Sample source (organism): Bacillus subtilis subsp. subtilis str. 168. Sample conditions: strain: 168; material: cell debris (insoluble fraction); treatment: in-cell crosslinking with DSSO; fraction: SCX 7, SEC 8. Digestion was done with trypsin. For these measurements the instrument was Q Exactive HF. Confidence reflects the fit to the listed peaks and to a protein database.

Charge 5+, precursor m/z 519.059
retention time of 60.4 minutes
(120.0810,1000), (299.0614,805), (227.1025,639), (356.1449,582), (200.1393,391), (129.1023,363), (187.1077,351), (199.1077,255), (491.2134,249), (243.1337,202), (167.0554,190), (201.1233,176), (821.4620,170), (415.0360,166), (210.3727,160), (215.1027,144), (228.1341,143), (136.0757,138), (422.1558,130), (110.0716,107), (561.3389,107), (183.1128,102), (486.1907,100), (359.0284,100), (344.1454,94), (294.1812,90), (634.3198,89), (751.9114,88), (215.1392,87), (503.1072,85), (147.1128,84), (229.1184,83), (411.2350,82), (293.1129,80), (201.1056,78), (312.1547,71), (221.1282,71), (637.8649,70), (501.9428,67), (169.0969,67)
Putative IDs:
* DVEVTFPEEYHAEDLAGKPAVFK - 0.90
PTMs: none
Chemical formula: C119H175N27O38
Calculated monoisotopic mass: 2590.2591 Da
Intensity explained: 41%
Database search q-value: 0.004
Taxon: Bacillus subtilis
Order taken from the database: D1-V2, V4-F6, P7-K18, P19-V21
Peak labels: 110.0716 = imm(H) | 120.0810 = imm(F) | 129.1023 = y1-H2O | 136.0757 = imm(Y) | 147.1128 = y1 | 187.1077 = a2 | 215.1027 = b2 | 294.1812 = y2 | 344.1454 = b3 | 356.1449 = int. PEE | 422.1558 = int. EEY | 561.3389 = y5 | 634.3198 = y17 3+